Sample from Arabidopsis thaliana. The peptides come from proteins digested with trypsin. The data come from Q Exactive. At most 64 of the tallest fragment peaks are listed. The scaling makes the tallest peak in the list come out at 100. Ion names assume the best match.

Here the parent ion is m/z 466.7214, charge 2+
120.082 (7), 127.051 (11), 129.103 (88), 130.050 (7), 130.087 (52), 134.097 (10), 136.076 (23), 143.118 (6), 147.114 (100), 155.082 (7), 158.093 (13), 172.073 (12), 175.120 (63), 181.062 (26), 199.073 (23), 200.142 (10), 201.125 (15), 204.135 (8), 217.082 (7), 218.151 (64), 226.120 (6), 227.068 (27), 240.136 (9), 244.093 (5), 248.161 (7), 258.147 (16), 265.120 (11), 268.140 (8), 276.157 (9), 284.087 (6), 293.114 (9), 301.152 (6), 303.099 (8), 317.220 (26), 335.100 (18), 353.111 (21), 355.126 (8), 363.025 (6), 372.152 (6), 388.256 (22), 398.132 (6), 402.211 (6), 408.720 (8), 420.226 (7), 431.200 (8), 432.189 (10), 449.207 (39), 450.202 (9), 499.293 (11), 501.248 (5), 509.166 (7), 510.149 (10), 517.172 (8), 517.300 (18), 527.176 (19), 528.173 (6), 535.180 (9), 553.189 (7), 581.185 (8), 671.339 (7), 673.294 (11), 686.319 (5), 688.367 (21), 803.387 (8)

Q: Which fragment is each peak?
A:
| m/z | ion |
|---|---|
| 129.103 | y1-H2O+ |
| 130.087 | y1-NH3+ |
| 147.114 | y1+ |
| 200.142 | y2-H2O+ |
| 201.125 | y2-NH3+ |
| 217.082 | a2+ |
| 218.151 | y2+ |
| 227.068 | b2-H2O+ |
| 284.087 | b3-H2O+ |
| 317.220 | y3+ |
| 372.152 | internal GNEA |
| 388.256 | y4+ |
| 398.132 | b4-H2O+ |
| 499.293 | y5-H2O+ |
| 517.300 | y5+ |
| 527.176 | b5-H2O+ |
| 671.339 | y7-NH3+ |
| 688.367 | y7+ |
| 803.387 | y8+ |

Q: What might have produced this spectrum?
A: EDGNEAVAK
Conf.: very high